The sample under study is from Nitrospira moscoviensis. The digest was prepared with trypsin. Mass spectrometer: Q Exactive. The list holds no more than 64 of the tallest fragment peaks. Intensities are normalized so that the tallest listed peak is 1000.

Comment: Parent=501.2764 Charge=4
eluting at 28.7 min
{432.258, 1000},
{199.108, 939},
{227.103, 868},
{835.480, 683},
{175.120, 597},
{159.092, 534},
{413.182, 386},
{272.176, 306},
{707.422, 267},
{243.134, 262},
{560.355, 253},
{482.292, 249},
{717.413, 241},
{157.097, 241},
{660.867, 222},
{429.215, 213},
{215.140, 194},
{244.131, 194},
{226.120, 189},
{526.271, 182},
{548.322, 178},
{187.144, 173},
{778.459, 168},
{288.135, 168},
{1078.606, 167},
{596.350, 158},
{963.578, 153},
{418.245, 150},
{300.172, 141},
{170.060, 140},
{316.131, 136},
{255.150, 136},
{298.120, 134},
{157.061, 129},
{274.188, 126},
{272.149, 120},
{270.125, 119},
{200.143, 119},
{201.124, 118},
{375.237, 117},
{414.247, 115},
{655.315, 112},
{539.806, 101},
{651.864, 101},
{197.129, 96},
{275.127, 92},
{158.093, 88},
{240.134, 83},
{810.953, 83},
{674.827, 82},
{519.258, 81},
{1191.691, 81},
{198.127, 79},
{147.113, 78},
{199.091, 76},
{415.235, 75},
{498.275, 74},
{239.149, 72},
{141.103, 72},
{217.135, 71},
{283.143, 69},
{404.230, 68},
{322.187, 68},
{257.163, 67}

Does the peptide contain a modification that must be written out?
None to report.

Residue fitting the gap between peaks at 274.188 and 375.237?
The difference is 101.049, which corresponds to threonine (T), residue mass 101.048.

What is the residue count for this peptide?
A total of 18 residues.

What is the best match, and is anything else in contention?
1) GVPEWLELDKGAFKGTVR (secure, 99%)

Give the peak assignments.
157.097 b2, 158.093 y1-NH3, 159.092 immonium W, 175.120 y1, 197.129 int. VP, 199.108 int. PE-CO, 201.124 int. TV, 215.140 int. LE-CO, 227.103 int. PE, 243.134 int. LE, 244.131 int. DK, 257.163 y2-NH3, 272.176 int. WL-CO, 274.188 y2, 288.135 int. EW-CO, 298.120 int. EW-H2O, 300.172 int. WL, 316.131 int. EW, 375.237 y3, 404.230 int. KGAF, 413.182 int. PEW, 414.247 y4-H2O, 415.235 y4-NH3, 418.245 y8²⁺, 429.215 int. EWL, 432.258 y4, 482.292 y9²⁺, 526.271 int. PEWL, 539.806 y10²⁺, 560.355 y5, 596.350 y11²⁺, 651.864 y12-H2O²⁺, 655.315 int. PEWLE, 660.867 y12²⁺, 707.422 y6, 717.413 y13²⁺, 778.459 y7, 835.480 y8, 963.578 y9, 1078.606 y10, 1191.691 y11

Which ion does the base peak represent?
What appears at m/z 432.258 is y4, namely the last 4 residues (GTVR), charge 1+.

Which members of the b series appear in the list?
b2.

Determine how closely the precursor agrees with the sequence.
m/z calculated: 501.2744. Resulting error: +4.1 ppm.